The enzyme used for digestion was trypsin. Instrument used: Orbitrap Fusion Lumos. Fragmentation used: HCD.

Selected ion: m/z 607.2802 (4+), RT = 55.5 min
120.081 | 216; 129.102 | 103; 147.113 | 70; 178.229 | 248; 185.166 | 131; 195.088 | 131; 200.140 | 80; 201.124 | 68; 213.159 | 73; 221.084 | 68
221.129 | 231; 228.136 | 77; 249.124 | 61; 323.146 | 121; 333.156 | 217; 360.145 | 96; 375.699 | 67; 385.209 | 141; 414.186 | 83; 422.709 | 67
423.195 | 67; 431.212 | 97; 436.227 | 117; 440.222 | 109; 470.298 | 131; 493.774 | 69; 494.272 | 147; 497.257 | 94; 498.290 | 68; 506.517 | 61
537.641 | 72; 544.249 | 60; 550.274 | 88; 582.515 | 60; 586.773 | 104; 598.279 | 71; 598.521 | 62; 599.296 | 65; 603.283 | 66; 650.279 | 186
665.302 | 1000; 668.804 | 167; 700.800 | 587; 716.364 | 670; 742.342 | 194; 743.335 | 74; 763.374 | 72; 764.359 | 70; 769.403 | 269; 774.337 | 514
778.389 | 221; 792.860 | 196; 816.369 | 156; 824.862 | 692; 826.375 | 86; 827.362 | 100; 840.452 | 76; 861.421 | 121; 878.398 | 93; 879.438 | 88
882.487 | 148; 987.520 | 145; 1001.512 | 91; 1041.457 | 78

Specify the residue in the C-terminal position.
Lysine [K].

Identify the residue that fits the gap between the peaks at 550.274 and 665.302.
gap=115.028; residue=aspartate (D); residue mass=115.027

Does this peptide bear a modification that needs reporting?
Yes, the peptide is modified: oxidation on M16 and oxidation on M19.

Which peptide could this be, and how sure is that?
GHGAINDLTFTEEVDM(ox)KEM(ox)EK (near certain, 99%)

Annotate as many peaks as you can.
665.302: b7
824.862: y13++
700.800: y11++
774.337: y12++
221.129: TF-CO internal
778.389: b8
333.156: b7++
120.081: imm F
792.860: y13-CH4SO++
650.279: y10++
668.804: y11-CH4SO++
195.088: b2
323.146: b4
861.421: b9-H2O
436.227: b5
440.222: b9++
129.102: y1-H2O
827.362: y6
431.212: b9-H2O++
878.398: y7-CH4SO
879.438: b9
550.274: b6
414.186: y6++
200.140: IN-CO internal
1041.457: y8
228.136: IN internal
147.113: y1
423.195: y3
249.124: TF internal

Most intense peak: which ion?
m/z 665.302 is identified as b7, representing the first 7 residues (GHGAIND), charge 1+.

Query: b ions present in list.
b2, b4, b5, b6, b7, b8 and b9.